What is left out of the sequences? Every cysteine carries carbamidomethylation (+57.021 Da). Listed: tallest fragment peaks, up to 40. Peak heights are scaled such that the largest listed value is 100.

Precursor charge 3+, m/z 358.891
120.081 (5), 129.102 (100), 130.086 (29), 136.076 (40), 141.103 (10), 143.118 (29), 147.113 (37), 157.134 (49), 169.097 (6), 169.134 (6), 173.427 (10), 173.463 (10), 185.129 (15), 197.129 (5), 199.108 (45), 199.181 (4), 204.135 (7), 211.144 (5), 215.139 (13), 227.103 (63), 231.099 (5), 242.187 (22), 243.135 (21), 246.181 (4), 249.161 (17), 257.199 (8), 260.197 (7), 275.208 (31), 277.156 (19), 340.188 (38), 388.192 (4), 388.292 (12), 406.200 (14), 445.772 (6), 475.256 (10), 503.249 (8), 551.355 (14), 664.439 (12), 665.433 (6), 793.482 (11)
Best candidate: IAPELYLKK (confident, 99%)
PTMs: none
Formula: C52H87N11O13
Intensity explained: 56%
Bonds covered: 7 of 8
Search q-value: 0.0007
Source protein: Lysine--tRNA ligase (lysS, Q8RG52)
Location: 226-234
Organism: Fusobacterium nucleatum
Measured neutral mass: 1073.651 Da
Residues the ladder does not order: I1-A2
Fragment annotation:
- 147.113: y1
- 275.208: y2
- 388.292: y3
- 551.355: y4
- 664.439: y5
- 793.482: y6
- 445.772: y7++
- 185.129: b2
- 129.102: y1-H2O
- 130.086: y1-NH3
- 257.199: y2-H2O
- 157.134: a2
- 340.188: int(PEL)
- 406.200: int(ELY)
- 503.249: int(PELY)
- 136.076: immonium Y

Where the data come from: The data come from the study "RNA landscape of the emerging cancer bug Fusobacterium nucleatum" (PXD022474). Sample organism: Fusobacterium nucleatum subsp. nucleatum ATCC 23726. The study maps the RNA landscape of Fusobacterium nucleatum and tests the regulatory sRNA FoxI by proteomics. Total protein or outer membrane fractions were analysed from bacteria carrying an empty vector, a FoxI overexpression plasmid, or a plasmid expressing the mutant FoxI-3C, with a gel region of interest analysed. The peptides result from digestion with trypsin. Peptides were fragmented with HCD and the spectra were recorded on Orbitrap Fusion.